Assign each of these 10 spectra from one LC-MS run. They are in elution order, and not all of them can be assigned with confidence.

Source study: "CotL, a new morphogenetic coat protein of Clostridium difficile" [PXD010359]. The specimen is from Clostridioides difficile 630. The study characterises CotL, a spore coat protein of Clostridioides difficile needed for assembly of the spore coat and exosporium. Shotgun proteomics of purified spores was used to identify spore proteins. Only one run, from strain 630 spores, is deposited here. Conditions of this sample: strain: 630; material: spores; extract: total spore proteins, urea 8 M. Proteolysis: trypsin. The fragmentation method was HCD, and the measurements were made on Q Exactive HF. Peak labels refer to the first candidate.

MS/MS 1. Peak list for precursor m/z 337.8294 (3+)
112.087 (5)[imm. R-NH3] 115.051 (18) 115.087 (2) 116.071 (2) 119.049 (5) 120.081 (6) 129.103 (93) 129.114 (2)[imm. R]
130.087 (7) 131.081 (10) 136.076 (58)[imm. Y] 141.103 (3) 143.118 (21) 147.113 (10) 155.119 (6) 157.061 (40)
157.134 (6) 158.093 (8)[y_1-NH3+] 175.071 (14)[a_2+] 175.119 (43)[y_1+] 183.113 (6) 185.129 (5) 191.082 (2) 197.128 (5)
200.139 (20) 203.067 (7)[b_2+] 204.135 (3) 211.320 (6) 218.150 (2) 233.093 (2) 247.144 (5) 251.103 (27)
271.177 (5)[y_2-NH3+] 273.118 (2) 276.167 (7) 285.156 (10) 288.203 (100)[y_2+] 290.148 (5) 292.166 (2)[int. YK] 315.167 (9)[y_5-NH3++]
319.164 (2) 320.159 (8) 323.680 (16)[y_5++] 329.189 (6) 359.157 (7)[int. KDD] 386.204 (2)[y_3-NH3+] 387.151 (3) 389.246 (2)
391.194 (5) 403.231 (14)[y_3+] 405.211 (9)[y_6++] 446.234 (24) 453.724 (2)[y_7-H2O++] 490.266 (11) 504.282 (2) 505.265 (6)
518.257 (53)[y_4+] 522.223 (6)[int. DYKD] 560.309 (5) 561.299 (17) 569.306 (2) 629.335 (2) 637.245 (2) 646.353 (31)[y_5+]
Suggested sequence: SDYKDDLR
Probability correct: 99%
Not ruled out: none
Backbone bonds with an ion: 6 of 7; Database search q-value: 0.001

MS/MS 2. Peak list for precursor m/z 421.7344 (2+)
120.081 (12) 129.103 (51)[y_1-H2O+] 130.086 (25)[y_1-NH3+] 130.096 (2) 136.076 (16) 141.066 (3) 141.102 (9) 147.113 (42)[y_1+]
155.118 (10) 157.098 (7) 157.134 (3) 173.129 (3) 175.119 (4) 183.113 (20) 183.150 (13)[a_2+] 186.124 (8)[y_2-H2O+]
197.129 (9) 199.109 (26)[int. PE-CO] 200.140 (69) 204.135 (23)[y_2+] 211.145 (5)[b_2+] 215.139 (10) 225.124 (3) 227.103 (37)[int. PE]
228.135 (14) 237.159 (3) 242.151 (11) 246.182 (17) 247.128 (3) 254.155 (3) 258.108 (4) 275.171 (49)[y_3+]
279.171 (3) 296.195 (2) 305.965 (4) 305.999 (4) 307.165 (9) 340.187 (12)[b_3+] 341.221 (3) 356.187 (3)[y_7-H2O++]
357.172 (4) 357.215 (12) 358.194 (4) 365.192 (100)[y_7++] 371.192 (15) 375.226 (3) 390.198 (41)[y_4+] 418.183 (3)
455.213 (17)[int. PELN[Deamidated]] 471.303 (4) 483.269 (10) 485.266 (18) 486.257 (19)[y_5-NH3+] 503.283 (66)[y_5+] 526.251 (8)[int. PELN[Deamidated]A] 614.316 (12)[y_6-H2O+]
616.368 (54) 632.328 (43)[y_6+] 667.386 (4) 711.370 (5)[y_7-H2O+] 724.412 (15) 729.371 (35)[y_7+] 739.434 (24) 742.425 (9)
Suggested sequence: LPELN[Deamidated]AGK
Probability correct: 99%
Not ruled out: none
Backbone bonds with an ion: 7 of 7; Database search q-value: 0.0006

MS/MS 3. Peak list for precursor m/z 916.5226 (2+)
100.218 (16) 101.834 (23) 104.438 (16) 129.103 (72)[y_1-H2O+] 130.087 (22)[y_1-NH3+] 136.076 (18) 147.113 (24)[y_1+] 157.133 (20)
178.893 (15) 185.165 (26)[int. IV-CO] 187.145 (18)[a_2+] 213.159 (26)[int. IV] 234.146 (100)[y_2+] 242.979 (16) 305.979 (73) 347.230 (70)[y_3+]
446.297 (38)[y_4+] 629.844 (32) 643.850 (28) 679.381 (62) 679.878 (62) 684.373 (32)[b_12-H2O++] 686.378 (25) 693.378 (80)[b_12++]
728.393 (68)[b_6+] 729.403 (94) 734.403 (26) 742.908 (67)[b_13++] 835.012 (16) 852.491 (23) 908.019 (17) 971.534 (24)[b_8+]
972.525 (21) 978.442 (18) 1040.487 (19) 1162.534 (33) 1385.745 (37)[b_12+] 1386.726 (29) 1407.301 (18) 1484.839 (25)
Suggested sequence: TLRELDKDSN[Deamidated]IVVISK selected as M+1
Probability correct: 70%
Not ruled out: TLRELDKDSNIVVISK selected as M+2 [20%]
A deamidated peptide is hard to tell from a heavier isotope of the unmodified one.

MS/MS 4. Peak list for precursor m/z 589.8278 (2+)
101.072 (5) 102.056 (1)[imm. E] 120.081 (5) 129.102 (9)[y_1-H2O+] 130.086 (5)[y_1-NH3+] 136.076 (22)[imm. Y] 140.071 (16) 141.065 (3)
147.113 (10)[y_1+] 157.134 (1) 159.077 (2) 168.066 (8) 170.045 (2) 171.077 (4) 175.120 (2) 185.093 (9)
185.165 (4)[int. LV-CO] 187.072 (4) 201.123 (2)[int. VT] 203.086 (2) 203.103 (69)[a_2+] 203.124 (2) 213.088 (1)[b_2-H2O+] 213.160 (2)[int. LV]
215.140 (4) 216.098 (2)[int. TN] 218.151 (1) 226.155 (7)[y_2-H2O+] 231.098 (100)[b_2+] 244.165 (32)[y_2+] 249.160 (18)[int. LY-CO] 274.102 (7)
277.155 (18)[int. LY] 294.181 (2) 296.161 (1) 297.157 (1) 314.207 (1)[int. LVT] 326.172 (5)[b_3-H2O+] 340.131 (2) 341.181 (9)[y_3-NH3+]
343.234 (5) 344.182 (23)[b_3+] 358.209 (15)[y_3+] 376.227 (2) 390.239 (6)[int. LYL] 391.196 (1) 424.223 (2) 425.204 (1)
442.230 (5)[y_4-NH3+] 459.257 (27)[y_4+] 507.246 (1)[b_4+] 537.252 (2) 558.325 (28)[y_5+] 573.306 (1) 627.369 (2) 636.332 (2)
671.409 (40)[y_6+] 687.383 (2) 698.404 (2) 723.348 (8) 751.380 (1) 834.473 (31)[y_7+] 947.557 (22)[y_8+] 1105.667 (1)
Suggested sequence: TELYLVTNPK selected as M+1
Probability correct: 99%
Not ruled out: none
Backbone bonds with an ion: 8 of 9; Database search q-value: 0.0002

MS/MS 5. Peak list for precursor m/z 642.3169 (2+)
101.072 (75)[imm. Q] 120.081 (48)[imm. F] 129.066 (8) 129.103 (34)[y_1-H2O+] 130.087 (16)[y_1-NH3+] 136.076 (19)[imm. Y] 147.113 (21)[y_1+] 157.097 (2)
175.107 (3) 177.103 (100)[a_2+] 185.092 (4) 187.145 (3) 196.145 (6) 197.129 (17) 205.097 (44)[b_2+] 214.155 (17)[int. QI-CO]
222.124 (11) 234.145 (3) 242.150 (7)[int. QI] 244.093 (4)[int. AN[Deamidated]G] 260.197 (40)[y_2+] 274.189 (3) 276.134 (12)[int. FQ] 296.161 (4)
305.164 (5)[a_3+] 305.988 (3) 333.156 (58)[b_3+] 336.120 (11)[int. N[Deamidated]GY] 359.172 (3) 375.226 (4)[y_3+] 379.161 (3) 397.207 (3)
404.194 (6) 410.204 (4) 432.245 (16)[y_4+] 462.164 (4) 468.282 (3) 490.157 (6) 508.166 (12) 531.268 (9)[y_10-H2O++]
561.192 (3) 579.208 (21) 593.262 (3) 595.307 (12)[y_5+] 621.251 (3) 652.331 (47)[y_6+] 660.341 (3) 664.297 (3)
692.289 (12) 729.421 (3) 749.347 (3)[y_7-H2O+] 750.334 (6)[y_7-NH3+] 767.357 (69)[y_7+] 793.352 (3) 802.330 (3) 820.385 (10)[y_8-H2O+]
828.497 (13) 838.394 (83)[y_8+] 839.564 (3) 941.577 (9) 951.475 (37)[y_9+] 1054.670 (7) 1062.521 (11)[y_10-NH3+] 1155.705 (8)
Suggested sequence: GFQIAN[Deamidated]GYGDLK
Probability correct: 99%
Not ruled out: none
Backbone bonds with an ion: 10 of 11; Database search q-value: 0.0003

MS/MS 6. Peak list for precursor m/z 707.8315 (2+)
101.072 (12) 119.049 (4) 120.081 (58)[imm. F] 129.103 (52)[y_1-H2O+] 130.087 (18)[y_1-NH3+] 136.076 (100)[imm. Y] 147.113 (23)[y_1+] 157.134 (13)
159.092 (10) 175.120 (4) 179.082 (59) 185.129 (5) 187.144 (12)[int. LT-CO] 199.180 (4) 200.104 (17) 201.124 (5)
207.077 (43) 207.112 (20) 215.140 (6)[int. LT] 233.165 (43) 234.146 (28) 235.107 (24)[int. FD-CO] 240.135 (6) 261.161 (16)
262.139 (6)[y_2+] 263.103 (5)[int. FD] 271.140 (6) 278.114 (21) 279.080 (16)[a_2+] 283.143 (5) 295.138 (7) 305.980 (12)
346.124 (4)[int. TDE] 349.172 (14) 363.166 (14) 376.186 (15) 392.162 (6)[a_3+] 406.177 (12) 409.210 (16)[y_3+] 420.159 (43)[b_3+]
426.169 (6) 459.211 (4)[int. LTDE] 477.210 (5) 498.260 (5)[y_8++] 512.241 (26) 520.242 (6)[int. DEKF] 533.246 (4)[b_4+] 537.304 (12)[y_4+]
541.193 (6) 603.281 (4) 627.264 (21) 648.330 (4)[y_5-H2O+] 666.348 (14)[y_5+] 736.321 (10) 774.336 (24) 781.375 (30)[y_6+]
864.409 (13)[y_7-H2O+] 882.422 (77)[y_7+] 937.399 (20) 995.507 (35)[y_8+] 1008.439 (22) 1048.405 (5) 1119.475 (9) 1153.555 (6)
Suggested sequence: C[Pyro-carbamidomethyl]YLLTDEKFDK
Probability correct: 70%
Not ruled out: something else [30%]

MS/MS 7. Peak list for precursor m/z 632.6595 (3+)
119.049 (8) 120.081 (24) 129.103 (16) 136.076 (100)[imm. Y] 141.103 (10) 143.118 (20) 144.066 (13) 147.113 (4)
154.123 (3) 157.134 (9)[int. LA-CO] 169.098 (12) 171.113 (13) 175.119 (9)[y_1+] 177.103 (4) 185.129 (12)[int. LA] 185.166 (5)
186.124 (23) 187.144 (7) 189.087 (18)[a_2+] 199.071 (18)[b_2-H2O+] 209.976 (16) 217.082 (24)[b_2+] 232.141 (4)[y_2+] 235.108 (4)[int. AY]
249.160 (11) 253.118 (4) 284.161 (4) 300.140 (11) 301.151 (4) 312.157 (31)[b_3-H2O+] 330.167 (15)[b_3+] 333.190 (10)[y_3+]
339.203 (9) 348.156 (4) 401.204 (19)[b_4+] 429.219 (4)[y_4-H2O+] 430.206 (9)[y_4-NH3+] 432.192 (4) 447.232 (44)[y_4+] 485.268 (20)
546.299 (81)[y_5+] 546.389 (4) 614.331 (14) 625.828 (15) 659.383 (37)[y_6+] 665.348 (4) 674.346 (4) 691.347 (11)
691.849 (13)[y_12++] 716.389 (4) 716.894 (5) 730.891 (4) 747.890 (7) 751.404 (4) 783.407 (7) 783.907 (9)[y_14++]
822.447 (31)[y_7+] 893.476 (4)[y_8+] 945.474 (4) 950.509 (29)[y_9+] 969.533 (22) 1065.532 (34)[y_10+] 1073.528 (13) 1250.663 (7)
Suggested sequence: DTLAIMK[Carboxymethyl]DGAYIVNTGR
Probability correct: 40%
Not ruled out: something else [60%]

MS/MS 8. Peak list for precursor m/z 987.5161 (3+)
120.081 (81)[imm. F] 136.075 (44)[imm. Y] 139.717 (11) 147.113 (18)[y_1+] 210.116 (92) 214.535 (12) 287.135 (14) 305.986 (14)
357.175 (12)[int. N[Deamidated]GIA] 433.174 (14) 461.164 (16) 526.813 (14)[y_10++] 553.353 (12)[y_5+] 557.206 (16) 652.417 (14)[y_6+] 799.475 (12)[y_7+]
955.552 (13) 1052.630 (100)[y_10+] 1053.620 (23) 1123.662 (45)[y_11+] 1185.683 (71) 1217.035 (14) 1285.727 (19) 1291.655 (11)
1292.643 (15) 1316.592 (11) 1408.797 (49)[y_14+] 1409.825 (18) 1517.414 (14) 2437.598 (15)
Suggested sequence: SEGGVLDNYGVVDFVN[Deamidated]GIAPGVFVVVAHK selected as M+1
Probability correct: 85%
Not ruled out: something else [15%]
Backbone bonds with an ion: 7 of 28

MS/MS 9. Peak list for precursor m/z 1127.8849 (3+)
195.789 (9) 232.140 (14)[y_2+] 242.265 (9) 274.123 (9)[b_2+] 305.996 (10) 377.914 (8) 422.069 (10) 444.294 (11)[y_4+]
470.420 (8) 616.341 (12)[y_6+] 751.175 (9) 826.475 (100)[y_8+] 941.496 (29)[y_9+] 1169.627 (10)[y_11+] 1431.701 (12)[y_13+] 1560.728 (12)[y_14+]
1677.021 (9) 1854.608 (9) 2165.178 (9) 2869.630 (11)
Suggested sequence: IC[Carbamidomethyl]LSNDGIVIDTGM[Oxidation]TTLEDFDLDPLGDIVGR selected as M+1
Probability correct: 85%
Not ruled out: something else [15%]
Backbone bonds with an ion: 9 of 30; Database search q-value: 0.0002

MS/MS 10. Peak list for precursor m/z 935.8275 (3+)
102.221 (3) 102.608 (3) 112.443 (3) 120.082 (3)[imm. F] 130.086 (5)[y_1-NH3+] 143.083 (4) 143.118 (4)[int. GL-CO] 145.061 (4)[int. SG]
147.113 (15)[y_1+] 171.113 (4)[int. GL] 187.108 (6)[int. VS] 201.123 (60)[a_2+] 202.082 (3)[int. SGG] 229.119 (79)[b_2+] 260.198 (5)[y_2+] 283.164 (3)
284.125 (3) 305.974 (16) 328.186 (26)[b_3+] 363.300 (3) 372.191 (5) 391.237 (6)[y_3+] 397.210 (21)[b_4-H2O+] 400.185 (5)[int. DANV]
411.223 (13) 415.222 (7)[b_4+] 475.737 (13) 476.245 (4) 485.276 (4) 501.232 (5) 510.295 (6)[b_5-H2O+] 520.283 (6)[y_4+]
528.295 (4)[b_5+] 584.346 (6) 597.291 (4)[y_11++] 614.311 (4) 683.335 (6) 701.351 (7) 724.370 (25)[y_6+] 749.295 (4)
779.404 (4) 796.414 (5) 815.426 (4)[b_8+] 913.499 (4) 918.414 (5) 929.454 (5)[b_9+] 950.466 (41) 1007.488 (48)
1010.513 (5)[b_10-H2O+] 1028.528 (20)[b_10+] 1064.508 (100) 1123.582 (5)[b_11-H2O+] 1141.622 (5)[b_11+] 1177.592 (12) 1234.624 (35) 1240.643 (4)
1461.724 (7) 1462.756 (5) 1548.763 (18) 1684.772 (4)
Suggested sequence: DLVSLTDANVIVSGGLGLGGP[Oxidation]EGFEMLK selected as M+1
Probability correct: 80%
Not ruled out: DLVSLTDANVIVSGGLGLGGPEGFEM[Oxidation]LK selected as M+1 [5%]
Localization is not certain.